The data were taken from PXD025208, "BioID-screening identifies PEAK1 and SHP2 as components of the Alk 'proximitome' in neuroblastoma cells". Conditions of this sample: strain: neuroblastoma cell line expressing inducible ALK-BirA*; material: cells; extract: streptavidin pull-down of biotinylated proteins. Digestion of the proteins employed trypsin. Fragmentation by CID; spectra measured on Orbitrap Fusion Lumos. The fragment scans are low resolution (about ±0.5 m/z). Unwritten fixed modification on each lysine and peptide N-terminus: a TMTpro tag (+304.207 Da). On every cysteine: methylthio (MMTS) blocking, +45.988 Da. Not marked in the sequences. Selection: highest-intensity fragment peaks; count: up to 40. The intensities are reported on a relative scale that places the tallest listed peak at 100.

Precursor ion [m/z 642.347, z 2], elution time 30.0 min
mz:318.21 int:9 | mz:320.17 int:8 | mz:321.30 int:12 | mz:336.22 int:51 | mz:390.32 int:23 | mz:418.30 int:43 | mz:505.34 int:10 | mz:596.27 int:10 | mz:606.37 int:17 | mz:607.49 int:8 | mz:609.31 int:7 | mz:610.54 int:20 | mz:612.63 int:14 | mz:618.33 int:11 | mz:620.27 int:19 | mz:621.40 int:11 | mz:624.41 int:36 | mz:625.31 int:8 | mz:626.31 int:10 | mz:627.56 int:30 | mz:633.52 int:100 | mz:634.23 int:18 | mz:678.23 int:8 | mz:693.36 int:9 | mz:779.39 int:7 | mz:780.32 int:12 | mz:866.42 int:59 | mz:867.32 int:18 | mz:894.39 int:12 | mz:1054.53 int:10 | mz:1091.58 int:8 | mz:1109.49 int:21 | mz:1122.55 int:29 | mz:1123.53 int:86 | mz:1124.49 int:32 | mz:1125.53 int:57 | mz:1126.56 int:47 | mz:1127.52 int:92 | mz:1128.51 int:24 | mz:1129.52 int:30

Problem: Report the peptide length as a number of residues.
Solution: 9 amino acid residues.

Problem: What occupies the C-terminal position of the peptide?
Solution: Residue: arginine (R).

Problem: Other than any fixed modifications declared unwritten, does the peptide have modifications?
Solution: Negative.

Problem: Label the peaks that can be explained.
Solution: 678.23 (y6) | 779.39 (y7) | 866.42 (y8) | 418.30 (b1) | 505.34 (b2) | 606.37 (b3) | 693.36 (b4) | 780.32 (b5) | 894.39 (b6) | 1109.49 (b8) | 1091.58 (b8-H2O) | 390.32 (a1 or y3) | 633.52 (precursor-H2O++) | 607.49 (b3 13C) | 867.32 (y8 13C)

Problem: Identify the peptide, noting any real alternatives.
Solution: LSTSSNSQR
Confidence in the match: 99%

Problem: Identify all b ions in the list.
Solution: b1, b2, b3, b4, b5, b6 and b8.

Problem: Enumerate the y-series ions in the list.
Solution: y6, y7 and y8.

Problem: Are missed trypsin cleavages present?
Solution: Count: 0.